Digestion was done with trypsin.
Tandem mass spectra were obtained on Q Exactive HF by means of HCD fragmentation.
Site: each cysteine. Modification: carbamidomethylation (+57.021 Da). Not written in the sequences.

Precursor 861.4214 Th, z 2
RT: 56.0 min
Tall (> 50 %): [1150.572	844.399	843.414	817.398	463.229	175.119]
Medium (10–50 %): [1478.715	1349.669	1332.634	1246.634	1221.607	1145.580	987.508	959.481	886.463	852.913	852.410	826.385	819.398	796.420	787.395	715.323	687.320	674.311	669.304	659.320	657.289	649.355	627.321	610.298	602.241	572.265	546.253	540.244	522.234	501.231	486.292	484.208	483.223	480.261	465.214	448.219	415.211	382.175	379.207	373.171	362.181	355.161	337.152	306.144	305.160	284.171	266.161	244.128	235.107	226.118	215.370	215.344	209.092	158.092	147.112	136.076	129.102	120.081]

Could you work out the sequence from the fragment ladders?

The precursor's neutral mass is 1720.828 Da, given m/z 861.4214 and charge 2+.

y ions in order from the C-terminus, measured from water plus a proton (19.018):
y1 147.112: +128.094 = K
y2 284.171: +137.059 = H
y3 415.211: +131.040 = M
y4 546.253: +131.042 = M
y5 674.311: +128.058 = Q
y6 787.395: +113.084 = L/I
y7 886.463: +99.068 = V
y8 987.508: +101.045 = T
y9 1150.572: +163.064 = Y
y10 1221.607: +71.035 = A
y11 1349.669: +128.062 = Q
y12 1478.715: +129.046 = E
Last y ion to whole peptide (MH+): 243.12 = tentatively D + K, or G + W, or R + S, order unknown

b-ion series, N-terminus onward, starting at 1.007 (a proton):
b2 244.128: +243.121 = tentatively D + K, or G + W, or R + S, order unknown
b3 373.171: +129.043 = E
b4 501.231: +128.060 = Q
b5 572.265: +71.034 = A

What the steps support is [243.121]EQAYTVLQMMHK; they leave the rest open. Read L as L or I.

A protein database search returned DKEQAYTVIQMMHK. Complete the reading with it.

Gap 243.121 -> DK (243.122)
Total: 1720.828 Da calculated, 1720.828 Da from the precursor.

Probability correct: 99%
Peak assignments: 129.102 (y1-H2O+); 136.076 (immonium Y); 147.112 (y1+); 226.118 (b2-H2O+); 244.128 (b2+); 266.161 (y2-H2O+); 284.171 (y2+); 355.161 (b3-H2O+); 373.171 (b3+); 415.211 (y3+); 483.223 (b4-H2O+); 501.231 (b4+); 546.253 (y4+); 572.265 (b5+); 657.289 (y5-NH3+); 674.311 (y5+); 787.395 (y6+); 852.410 (precursor-H2O++); 852.913 (precursor-NH3++); 886.463 (y7+); 987.508 (y8+); 1150.572 (y9+); 1221.607 (y10+); 1332.634 (y11-NH3+); 1349.669 (y11+); 1478.715 (y12+)